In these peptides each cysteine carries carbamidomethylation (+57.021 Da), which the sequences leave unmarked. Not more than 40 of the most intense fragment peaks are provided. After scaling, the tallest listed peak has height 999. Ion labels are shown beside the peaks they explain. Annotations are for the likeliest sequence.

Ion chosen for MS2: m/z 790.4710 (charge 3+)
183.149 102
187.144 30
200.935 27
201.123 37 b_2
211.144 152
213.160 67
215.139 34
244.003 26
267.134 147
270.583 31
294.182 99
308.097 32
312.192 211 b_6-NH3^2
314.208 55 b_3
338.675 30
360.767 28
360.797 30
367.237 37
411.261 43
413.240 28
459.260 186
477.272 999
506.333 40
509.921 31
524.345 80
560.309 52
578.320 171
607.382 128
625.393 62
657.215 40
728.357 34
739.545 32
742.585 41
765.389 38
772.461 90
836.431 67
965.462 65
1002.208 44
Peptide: SILLGRSILGSGRVTVAGIIGSSR
Probability correct: 0.60
Precursor neutral mass: 2368.391 Da

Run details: The sample originates from Saccharomyces cerevisiae. Sample details: material: affinity pull-down eluate. Proteins were digested with trypsin. The instrument was Orbitrap Fusion Lumos. Fragments with a clear isotope pattern were recalculated as singly charged ions.